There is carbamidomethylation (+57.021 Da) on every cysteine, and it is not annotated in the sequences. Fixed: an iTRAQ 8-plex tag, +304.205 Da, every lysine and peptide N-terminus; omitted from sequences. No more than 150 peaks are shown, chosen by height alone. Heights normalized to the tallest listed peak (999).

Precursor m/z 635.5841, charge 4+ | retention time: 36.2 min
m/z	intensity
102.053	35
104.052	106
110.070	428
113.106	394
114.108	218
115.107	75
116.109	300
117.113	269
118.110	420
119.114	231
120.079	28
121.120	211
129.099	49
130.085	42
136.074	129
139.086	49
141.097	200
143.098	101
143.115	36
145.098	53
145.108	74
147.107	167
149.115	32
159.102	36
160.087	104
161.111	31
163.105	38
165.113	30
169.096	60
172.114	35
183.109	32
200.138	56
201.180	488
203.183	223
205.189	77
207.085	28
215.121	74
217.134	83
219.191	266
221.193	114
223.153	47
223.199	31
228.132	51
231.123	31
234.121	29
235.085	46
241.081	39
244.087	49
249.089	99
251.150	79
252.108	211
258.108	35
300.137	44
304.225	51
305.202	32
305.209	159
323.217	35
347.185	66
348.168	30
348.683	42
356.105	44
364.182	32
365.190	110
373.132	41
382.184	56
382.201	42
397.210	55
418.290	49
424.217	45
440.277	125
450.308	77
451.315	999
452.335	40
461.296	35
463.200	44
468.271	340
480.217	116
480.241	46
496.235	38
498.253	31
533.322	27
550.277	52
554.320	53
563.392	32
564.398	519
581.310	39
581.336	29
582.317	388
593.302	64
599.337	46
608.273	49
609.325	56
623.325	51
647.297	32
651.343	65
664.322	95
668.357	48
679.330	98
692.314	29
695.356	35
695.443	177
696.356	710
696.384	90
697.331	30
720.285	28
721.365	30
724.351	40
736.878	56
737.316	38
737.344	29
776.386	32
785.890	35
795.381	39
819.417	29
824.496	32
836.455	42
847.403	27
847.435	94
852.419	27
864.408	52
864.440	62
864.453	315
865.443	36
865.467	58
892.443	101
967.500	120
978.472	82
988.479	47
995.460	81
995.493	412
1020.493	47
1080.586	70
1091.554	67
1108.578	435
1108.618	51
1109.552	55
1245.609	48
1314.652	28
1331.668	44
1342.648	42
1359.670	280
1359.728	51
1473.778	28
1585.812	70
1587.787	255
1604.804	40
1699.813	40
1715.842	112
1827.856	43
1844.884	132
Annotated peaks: immonium E at 102.053 | immonium M at 104.052 | immonium H at 110.070 | reporter ion at 113.106 | reporter ion at 114.108 | reporter ion at 115.107 | reporter ion at 116.109 | reporter ion at 117.113 | reporter ion at 118.110 | reporter ion at 119.114 | reporter ion at 121.120 | immonium Y at 136.074 | PA internal at 169.096 | NI-CO internal at 200.138 | LH-CO internal at 223.153 | NI internal at 228.132 | LH internal at 251.150 | HN internal at 252.108 | QE internal at 258.108 | PAM internal at 300.137 | intact tag at 305.209 | LHN internal at 365.190 | DQE internal at 373.132 | a1 at 440.277 | y1 at 451.315 | b1 at 468.271 | HNID internal at 480.217 | MLHN internal at 496.235 | PAMLH internal at 550.277 | a2 at 554.320 | y2 at 564.398 | b2 at 582.317 | b8++ at 623.325 | PAMLHN internal at 664.322 | a3 at 668.357 | b3-NH3 at 679.330 | y3 at 695.443 | b3 at 696.356 | b10++ at 736.878 | b4-NH3 at 776.386 | b11-NH3++ at 785.890 | y4 at 824.496 | a5 at 836.455 | b5-NH3 at 847.435 | b5 at 864.453 | a6 at 967.500 | b6-NH3 at 978.472 | b14++ at 988.479 | b6 at 995.493 | b7-NH3 at 1091.554 | b7 at 1108.578 | b8 at 1245.609 | b9-NH3 at 1342.648 | b9 at 1359.670 | b11 at 1587.787 | b12 at 1715.842 | b13-NH3 at 1827.856 | b13 at 1844.884
Peptide matches:
- YNNPAMLHNIDQEMLK: almost certain
Modified residues: only the fixed ones
Chemical formula: C97[13C]14H179N29[15N]2O32S2
Calculated monoisotopic mass: 2538.3184 Da
Mass error: -4.4 ppm
Intensity explained: 65%
Cleavages seen: 14 of 15
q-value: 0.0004
Order taken from the database: P4-A5

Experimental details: Biological source: Mus musculus. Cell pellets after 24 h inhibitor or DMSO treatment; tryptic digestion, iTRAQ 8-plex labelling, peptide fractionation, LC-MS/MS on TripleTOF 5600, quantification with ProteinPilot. The sample: material: cultured fibroblast cells; time: 24 h treatment; medium: DMEM with 10% fetal bovine serum; mixed in run: normal NIH-3T3 and Ras-transformed NIH-3T3 cells treated with vehicle (DMSO), geldanamycin, PU-H71 or pochoxime A. Enzyme used for proteolysis: trypsin. Instrument = TripleTOF 5600.